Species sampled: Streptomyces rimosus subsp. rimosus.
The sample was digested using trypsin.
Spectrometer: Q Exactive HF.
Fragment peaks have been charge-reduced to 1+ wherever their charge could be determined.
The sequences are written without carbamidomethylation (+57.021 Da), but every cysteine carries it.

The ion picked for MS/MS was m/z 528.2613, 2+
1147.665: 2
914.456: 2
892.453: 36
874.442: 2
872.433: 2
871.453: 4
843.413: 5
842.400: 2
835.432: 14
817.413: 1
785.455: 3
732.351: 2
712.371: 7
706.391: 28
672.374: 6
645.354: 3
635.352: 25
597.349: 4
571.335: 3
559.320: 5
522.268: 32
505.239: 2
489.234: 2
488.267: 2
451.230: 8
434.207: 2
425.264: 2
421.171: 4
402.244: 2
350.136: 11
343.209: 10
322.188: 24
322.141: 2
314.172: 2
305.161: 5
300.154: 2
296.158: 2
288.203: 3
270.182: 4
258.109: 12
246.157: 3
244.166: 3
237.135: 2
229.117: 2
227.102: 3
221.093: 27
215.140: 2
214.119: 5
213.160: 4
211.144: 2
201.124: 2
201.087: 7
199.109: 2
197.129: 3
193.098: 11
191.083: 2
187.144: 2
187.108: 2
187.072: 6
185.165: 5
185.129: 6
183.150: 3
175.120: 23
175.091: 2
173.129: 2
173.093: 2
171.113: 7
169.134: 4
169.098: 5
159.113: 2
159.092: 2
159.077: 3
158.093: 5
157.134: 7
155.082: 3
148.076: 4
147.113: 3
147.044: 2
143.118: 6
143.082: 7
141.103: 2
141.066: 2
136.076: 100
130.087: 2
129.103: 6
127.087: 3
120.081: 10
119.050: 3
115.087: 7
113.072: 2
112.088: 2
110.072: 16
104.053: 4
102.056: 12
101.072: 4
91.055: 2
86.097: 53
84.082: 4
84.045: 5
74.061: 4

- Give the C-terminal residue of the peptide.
  Arginine (R).

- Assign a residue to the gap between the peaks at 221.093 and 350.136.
  Delta = 129.043; match: glutamate (E) (residue mass 129.043).

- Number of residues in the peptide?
  A total of 9 residues.

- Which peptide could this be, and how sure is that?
  YGEALAEFR
Confidence in the match: 0.99

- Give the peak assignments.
  175.120: y1 +R | 322.188: y2 +F | 451.230: y3 +E | 522.268: y4 +A | 635.352: y5 +L | 706.391: y6 +A | 835.432: y7 +E | 892.453: y8 +G | 221.093: b2 +YG | 350.136: b3 +E | 421.171: b4 +A | 158.093: y1-NH3 | 305.161: y2-NH3 | 434.207: y3-NH3 | 505.239: y4-NH3 | 874.442: y8-H2O | 193.098: a2 | 322.141: a3 | 157.134: internal-AL-CO | 159.077: internal-GE-CO | 173.093: internal-EA-CO | 185.129: internal-AL | 187.072: internal-GE | 201.087: internal-EA | 258.109: internal-GEA | 296.158: internal-EAL-H2O | 314.172: internal-EAL | 84.045: Imm-E-H2O | 86.097: Imm-L/I | 102.056: Imm-E | 112.088: Imm-R-NH3 | 120.081: Imm-F | 136.076: Imm-Y

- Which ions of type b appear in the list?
  b2, b3 and b4.

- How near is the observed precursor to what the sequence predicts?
  Theoretical m/z = 528.2615, thus error = -0.3 ppm.